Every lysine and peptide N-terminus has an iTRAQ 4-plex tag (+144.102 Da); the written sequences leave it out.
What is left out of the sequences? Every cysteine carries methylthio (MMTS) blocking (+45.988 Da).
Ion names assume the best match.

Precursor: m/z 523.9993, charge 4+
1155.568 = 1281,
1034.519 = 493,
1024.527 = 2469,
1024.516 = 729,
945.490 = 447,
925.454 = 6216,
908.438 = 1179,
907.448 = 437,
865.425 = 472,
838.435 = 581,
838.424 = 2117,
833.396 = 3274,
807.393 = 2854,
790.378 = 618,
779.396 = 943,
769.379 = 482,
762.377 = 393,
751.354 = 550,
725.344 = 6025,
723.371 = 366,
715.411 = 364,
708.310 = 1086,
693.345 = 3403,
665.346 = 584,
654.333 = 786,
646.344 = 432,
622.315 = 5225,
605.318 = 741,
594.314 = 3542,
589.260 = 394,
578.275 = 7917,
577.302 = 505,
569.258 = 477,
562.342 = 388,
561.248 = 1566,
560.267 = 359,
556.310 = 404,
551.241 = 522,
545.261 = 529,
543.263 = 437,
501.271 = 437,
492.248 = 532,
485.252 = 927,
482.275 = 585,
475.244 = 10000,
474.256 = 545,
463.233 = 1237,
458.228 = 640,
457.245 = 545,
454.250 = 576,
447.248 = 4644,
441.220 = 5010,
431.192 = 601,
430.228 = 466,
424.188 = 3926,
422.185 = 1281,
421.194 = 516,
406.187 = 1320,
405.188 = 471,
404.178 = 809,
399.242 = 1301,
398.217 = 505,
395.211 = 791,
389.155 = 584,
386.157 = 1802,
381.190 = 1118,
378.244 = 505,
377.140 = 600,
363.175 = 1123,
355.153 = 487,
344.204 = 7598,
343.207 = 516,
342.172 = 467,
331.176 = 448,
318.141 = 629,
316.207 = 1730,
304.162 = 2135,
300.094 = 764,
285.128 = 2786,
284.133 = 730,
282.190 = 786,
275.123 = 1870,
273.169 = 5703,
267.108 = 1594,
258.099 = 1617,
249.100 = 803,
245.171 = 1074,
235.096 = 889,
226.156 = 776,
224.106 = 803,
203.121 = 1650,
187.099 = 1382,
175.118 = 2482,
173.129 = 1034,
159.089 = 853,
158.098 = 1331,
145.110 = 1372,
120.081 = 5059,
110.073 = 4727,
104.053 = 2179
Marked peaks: 175.12 is y1+ +R | 304.16 is y2+ +E | 441.22 is y3+ +H | 578.28 is y4+ +H | 725.34 is y5+ +F | 363.18 is y5++ | 838.44 is y6+ +L | 925.45 is y7+ +S | 463.23 is y7++ | 1024.53 is y8+ +V | 1155.57 is y9+ +M | 273.17 is b1+ +Q | 344.20 is b2+ +A | 475.24 is b3+ +M | 622.32 is b4+ +F | 693.35 is b5+ +A | 807.39 is b6+ +N | 424.19 is y3-NH3+ | 560.27 is y4-H2O+ | 561.25 is y4-NH3+ | 708.31 is y5-NH3+ | 907.45 is y7-H2O+ | 908.44 is y7-NH3+ | 245.17 is a1+ | 316.21 is a2+ | 447.25 is a3+ | 594.31 is a4+ | 779.40 is a6+ | 249.10 is int(HE-H2O) | 267.11 is int(HE) | 275.12 is int(HH) | 398.22 is int(LFH) | 485.25 is int(SLFH) | 104.05 is immonium M | 110.07 is immonium H | 120.08 is immonium F | 145.11 is whole tag
ID: QAMFANMMVSLFHHER (99%)
PTMs: only the fixed ones
Precursor mass error: -11.7 ppm
Cleavages seen: 15 of 15
Protein match: Large ribosomal subunit protein bL17 (rplQ, B5EMA0)
Observed mass: 2091.968 Da
Residues the ladder does not order: none

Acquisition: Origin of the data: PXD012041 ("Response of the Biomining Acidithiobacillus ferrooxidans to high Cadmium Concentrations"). Biological source: Acidithiobacillus ferrooxidans ATCC 53993. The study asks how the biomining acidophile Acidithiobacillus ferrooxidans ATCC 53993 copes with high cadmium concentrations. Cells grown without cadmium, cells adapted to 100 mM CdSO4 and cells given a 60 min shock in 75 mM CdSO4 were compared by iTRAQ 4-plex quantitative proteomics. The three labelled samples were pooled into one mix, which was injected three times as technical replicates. Sample conditions: strain: ATCC 53993; material: cells; itraq mix: control (114), adapted to 100 mM CdSO4 (115), 60 min shock in 75 mM CdSO4 (116). The sample was digested using trypsin. Spectra were acquired on TripleTOF 5600.